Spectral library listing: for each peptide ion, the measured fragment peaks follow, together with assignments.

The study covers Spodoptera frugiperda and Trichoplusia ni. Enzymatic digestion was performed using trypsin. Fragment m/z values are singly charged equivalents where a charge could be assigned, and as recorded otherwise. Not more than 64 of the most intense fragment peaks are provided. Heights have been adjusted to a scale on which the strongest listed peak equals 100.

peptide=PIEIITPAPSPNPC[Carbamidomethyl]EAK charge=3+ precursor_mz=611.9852
{141.1027, 4} "internal PA-CO"
{147.1126, 2} "y1"
{157.0974, 11} "internal PS-CO"
{167.0819, 2} "internal PS-H2O"
{169.0976, 5} "internal PA"
{183.1494, 11} "a2"
{184.1084, 2} "internal PN-CO"
{185.0923, 12} "internal PS"
{211.1443, 8} "b2"
{212.1031, 8} "internal PN"
{215.1395, 3} "internal IT"
{218.1499, 3} "y2"
{239.0961, 2}
{243.1339, 3} "internal IE"
{258.0890, 2} "internal PC[Carbamidomethyl]"
{270.1459, 3} "internal TPA"
{299.0598, 2}
{312.1926, 2} "a3"
{340.1870, 34} "b3"
{355.0698, 9}
{356.2176, 3} "internal IEI"
{357.0678, 11}
{387.1335, 5} "internal PC[Carbamidomethyl]E"
{396.1890, 2} "internal PSPN"
{425.2777, 7} "a4"
{439.2574, 2}
{441.2374, 3}
{453.2717, 35} "b4"
{457.2671, 2} "internal EIIT"
{458.1710, 4} "internal PC[Carbamidomethyl]EA"
{507.2226, 2} "y4"
{508.2838, 5}
{536.3098, 7}
{538.3669, 3}
{554.3184, 9}
{566.3554, 17} "b5"
{598.2295, 4} "internal PNPC[Carbamidomethyl]E"
{604.2766, 55} "y5"
{621.3577, 3}
{623.3757, 4}
{639.4119, 2} "a6"
{649.3926, 42} "b6-H2O"
{667.4030, 39} "b6"
{669.2696, 3} "internal PNPC[Carbamidomethyl]EA"
{718.3181, 10} "y6"
{722.4124, 2}
{746.4440, 5} "b7-H2O"
{764.4545, 3} "b7"
{782.3142, 2}
{798.3503, 2} "y7-NH3"
{807.4953, 2} "a8"
{815.3723, 100} "y7"
{817.3550, 5}
{835.4919, 11} "b8"
{853.3448, 3}
{902.4049, 33} "y8"
{912.3859, 15}
{981.4379, 2}
{981.4463, 6} "y9-H2O"
{982.4349, 4} "y9-NH3"
{999.4566, 96} "y9"
{1070.4980, 5} "y10"
{1149.5327, 6} "y11-H2O"
{1167.5496, 5} "y11"
Conf.: 99%

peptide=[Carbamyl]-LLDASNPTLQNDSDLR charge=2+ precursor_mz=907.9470
{124.1443, 3}
{126.7925, 3}
{129.1022, 6} "a1"
{157.0977, 15} "b1"
{175.1194, 7} "y1"
{203.8280, 3}
{213.1617, 4}
{270.1831, 13} "b2"
{288.2040, 16} "y2"
{300.1553, 46} "internal LDA"
{343.2021, 4}
{385.2068, 32} "b3"
{399.2247, 8}
{416.2592, 5}
{417.2631, 5}
{432.7739, 4}
{456.2497, 7} "b4"
{490.2730, 5}
{541.4159, 4}
{847.3890, 14} "y7"
{942.4974, 9}
{943.5057, 75}
{970.4491, 5}
{1061.5422, 5} "y9"
{1072.5465, 14}
{1158.5782, 100} "y10"
{1188.5739, 43}
{1272.6172, 16} "y11"
{1273.5997, 6}
{1302.6729, 20}
{1359.6614, 15} "y12"
{1413.7485, 13}
{1415.7394, 14}
Conf.: 85%